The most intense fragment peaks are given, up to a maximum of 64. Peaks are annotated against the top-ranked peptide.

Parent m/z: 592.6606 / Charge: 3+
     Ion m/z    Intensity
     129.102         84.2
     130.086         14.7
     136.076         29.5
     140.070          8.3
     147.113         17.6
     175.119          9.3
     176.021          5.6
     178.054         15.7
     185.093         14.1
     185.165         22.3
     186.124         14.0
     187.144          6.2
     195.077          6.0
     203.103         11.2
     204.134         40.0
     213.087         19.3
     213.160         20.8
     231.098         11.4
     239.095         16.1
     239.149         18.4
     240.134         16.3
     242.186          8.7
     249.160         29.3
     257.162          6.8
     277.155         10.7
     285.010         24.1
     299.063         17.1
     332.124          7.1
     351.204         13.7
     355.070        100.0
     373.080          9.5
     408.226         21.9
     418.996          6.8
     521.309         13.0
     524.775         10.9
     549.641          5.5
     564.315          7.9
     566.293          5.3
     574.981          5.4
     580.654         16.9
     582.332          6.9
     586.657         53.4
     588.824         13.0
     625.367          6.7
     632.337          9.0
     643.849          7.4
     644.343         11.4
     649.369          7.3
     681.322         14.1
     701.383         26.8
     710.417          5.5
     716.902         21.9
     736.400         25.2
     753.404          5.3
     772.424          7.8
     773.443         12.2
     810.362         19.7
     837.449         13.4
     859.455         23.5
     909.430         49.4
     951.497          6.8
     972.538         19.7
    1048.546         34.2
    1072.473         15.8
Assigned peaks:
m/z 147.11: y(1)+ +K
m/z 204.13: y(2)+ +G
m/z 351.20: y(3)+ +F
m/z 408.23: y(4)+ +G
m/z 521.31: y(5)+ +L
m/z 649.37: y(6)+ +Q
m/z 736.40: y(7)+ +S
m/z 837.45: y(8)+ +T
m/z 951.50: y(9)+ +N
m/z 1048.55: y(10)+ +P
m/z 524.78: y(10)++
m/z 588.82: y(11)++ +K
m/z 716.90: y(13)++ +KQ
m/z 773.44: y(14)++ +L
m/z 231.10: b(2)+ +ET
m/z 129.10: y(1)-H2O+
m/z 130.09: y(1)-NH3+
m/z 186.12: y(2)-H2O+
m/z 632.34: y(6)-NH3+
m/z 643.85: y(12)-H2O++
m/z 644.34: y(12)-NH3++
m/z 213.09: b(2)-H2O+
m/z 582.33: b(5)-H2O+
m/z 710.42: b(6)-H2O+
m/z 203.10: a(2)+
m/z 586.66: precursor-H2O+++
Call: ETLKQKPNTSQLGFGK (high, 99%)
Modifications: none
Matched intensity: 44%
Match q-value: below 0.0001
Organism: Staphylococcus aureus

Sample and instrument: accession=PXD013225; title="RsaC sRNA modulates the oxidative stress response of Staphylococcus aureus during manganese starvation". The sample derives from Staphylococcus aureus. Sample details: material: cytoplasmic proteins; method: label-free nanoLC-MS/MS. Enzymatic digestion was performed using trypsin.